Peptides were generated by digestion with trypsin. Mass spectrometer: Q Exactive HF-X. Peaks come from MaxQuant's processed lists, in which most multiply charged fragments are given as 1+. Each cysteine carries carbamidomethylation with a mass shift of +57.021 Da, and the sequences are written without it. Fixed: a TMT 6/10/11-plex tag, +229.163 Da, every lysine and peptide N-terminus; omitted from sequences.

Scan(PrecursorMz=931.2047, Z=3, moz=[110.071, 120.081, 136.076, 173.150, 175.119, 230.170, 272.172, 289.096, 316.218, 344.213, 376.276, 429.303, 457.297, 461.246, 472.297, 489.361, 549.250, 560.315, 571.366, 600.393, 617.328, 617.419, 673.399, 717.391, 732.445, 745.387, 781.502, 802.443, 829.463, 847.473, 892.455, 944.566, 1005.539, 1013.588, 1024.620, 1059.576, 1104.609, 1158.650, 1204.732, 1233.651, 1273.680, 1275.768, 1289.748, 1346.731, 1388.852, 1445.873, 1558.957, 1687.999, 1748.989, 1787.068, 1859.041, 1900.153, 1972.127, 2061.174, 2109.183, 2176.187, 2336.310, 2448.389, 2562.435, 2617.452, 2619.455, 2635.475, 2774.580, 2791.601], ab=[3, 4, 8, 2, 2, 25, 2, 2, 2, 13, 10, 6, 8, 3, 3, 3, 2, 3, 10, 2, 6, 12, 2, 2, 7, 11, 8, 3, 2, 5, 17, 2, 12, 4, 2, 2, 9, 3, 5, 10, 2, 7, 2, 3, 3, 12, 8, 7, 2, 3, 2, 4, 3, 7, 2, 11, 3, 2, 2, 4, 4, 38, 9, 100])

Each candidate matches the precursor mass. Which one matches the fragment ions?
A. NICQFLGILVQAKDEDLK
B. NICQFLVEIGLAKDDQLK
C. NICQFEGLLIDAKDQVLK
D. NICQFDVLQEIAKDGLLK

B
Matched b and y ions: 11 for A, 23 for B, 9 for C and 9 for D.

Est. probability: 99%
Ions assigned: 120.081 F immonium, 230.170 intact tag, 289.096 int(CQ), 316.218 a(1), 344.213 b(1), 376.276 y(1), 429.303 a(2), 457.297 b(2), 489.361 y(2), 549.250 int(ICQF), 600.393 y(3)-NH3, 617.328 b(3), 617.419 y(3), 717.391 a(4), 732.445 y(4), 745.387 b(4), 829.463 y(5)-H2O, 847.473 y(5), 892.455 b(5), 1005.539 b(6), 1104.609 b(7), 1204.732 y(6), 1233.651 b(8), 1275.768 y(7), 1346.731 b(9), 1388.852 y(8), 1445.873 y(9), 1558.957 y(10), 1687.999 y(11), 1787.068 y(12), 1900.153 y(13), 2448.389 y(17), 2791.601 precursor